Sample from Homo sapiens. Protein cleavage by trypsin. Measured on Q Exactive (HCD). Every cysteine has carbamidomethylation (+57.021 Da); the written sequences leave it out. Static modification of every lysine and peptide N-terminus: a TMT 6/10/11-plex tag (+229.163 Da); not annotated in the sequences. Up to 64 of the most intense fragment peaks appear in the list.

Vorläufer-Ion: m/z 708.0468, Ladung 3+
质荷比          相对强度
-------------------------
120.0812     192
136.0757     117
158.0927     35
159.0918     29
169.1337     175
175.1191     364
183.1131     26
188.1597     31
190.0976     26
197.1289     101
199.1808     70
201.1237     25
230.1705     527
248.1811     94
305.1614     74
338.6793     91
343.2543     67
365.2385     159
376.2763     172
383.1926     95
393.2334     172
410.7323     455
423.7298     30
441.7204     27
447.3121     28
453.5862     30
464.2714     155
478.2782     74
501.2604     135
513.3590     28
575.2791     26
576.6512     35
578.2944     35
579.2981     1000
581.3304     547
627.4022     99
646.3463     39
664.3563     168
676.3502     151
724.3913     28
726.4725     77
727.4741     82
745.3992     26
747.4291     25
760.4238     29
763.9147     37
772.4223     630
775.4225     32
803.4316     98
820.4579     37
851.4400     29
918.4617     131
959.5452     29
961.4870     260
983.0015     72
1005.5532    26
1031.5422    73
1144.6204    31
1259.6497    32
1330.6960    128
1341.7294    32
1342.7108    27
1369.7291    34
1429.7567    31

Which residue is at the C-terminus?
Arginine [R].

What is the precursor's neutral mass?
2121.119 Da, which is the difference m/z − 1.00728 multiplied by 3.

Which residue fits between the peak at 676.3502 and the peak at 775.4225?
Between the peaks lies a gap of 99.0723, matching valine (V), for which the residue mass is 99.0684.

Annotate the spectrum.
579.2981: b3
772.4223: y13++
581.3304: y9++
230.1705: cleaved tag
410.7323: y6++
175.1191: y1
961.4870: b7
120.0812: immonium F
169.1337: int PV-CO
393.2334: b1
664.3563: y5
365.2385: a1
464.2714: b2
676.3502: b4
918.4617: y7-NH3
1330.6960: y11-NH3
136.0757: immonium Y
197.1289: int PV
803.4316: y6-NH3
383.1926: int ADPV
478.2782: y4
305.1614: y2-NH3
1031.5422: y8-NH3
820.4579: y6
763.9147: y13-NH3++
158.0927: y1-NH3
775.4225: b5
1259.6497: y10-NH3
1429.7567: y12-NH3
1144.6204: y9-NH3
851.4400: b13++
159.0918: immonium W
747.4291: a5

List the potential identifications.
{"YADPVADLLDRWGVFR": "99%"}

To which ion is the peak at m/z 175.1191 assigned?
m/z 175.1191 is due to y1, that is, the last residue (R), charge 1+.

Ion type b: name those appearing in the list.
b1, b2, b3, b4, b5, b7 and b13.